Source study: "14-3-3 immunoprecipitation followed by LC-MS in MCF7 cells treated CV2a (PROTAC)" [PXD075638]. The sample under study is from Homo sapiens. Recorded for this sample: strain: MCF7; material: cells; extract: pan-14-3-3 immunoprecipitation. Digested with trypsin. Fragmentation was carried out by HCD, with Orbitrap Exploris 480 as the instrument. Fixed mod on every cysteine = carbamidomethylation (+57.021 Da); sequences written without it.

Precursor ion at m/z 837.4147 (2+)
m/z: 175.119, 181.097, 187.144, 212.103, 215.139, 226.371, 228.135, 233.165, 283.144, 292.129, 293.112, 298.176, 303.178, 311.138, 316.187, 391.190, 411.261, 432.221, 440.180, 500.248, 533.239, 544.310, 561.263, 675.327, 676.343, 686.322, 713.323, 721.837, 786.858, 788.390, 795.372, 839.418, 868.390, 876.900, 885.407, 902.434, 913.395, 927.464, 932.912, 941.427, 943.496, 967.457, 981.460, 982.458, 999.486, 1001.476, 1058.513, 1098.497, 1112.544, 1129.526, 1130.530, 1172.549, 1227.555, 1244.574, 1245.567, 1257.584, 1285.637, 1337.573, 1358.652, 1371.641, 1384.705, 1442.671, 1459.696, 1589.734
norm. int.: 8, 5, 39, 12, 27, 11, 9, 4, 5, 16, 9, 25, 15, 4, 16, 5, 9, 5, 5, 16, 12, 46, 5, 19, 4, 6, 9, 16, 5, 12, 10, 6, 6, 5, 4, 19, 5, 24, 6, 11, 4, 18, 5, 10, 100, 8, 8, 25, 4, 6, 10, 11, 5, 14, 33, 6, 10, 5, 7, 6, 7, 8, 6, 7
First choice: TLTIFMEYMPGGSVK - near certain, 99%
Modified residues: none; Calculated mass: 1672.8205 Da; Mass error: -3.3 ppm; Matched intensity: 51%; Bonds covered: 7 of 14; From protein: Mitogen-activated protein kinase kinase kinase 3 (MAP3K3, Q99759); Location: 438-452; Species: Homo sapiens; Residues the ladder does not order: T1-L2, E7-Y8, P10-K15
Labelled peaks: a2 at 187.144, internal-PGG at 212.103, b2 at 215.139, internal-EY at 293.112, b3-H2O at 298.176, b3 at 316.187, b4-H2O at 411.261, y6 at 544.310, y13-NH3++ at 721.837, y9 at 967.457, b8 at 999.486, y10 at 1098.497, b9 at 1130.530, y11 at 1245.567, y12 at 1358.652, y13-NH3 at 1442.671, y13 at 1459.696